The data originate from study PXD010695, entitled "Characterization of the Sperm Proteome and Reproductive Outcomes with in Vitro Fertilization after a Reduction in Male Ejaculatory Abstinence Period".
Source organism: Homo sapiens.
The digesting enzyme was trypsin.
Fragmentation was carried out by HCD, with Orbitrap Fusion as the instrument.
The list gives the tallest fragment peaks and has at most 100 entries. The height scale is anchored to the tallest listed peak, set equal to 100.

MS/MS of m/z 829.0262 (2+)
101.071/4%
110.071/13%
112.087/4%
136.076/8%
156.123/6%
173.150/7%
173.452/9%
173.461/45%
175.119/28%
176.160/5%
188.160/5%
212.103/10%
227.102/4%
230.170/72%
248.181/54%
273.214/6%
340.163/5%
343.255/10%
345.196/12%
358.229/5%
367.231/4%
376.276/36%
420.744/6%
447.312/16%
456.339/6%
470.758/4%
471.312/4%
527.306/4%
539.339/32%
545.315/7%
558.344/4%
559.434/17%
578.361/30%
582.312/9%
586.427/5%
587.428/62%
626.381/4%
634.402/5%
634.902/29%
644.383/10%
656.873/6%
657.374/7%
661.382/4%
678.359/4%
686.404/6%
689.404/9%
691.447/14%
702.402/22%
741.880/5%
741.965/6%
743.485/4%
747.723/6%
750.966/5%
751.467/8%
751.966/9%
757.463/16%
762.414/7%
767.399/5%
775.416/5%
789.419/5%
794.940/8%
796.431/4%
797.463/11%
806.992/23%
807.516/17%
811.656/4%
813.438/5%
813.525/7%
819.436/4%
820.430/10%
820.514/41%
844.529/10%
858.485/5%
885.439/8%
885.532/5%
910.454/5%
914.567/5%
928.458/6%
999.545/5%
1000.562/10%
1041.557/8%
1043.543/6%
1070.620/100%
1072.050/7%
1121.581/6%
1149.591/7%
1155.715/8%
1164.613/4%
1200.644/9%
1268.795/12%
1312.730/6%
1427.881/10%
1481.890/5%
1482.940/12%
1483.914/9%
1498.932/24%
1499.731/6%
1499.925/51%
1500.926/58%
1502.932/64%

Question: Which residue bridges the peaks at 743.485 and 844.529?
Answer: Difference 101.044, in line with threonine (T) (residue mass 101.048).

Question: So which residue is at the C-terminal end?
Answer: Arginine, symbol R.

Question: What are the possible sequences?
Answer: (tmt)-K(tmt)PETIQLITR (confidence 0.98)

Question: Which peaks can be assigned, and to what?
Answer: [(175.119, "y1"), (743.485, "y6"), (844.529, "y7"), (1070.620, "y9"), (587.428, "b1"), (813.525, "b3"), (914.567, "b4"), (1155.715, "b6"), (578.361, "b6++"), (1268.795, "b7"), (634.902, "b7++"), (691.447, "b8++"), (1482.940, "b9"), (741.965, "b9++"), (527.306, "y9-NH3++"), (626.381, "b7-NH3++"), (559.434, "a1"), (820.514, "precursor-NH3++"), (101.071, "immonium Q"), (112.087, "immonium R-NH3"), (230.170, "whole tag")]

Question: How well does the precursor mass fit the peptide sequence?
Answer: Taking 829.0243 as the calculated m/z, the error equals +2.3 ppm.